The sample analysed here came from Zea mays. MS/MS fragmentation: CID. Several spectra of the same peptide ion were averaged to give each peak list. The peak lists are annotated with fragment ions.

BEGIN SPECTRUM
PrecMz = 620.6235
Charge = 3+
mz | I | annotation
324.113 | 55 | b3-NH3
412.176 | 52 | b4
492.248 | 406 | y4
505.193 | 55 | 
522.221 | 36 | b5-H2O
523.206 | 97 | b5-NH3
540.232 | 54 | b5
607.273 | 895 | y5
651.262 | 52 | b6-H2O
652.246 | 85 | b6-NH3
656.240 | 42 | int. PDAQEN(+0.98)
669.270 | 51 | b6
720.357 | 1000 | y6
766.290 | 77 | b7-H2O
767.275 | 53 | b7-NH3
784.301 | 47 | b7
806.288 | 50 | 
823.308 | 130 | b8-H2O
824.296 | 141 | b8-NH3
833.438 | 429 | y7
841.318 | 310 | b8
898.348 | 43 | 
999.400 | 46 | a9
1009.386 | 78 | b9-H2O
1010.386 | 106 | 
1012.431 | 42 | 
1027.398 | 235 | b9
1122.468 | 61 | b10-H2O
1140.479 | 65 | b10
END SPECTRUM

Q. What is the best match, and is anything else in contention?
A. QPDAQEN(+0.98)GWLLDGYPR
Confidence: near certain, 99%

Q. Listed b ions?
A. b4, b5, b6, b7, b8, b9 and b10.

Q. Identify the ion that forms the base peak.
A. m/z 720.357: y6, the last 6 residues (LDGYPR), charge 1+.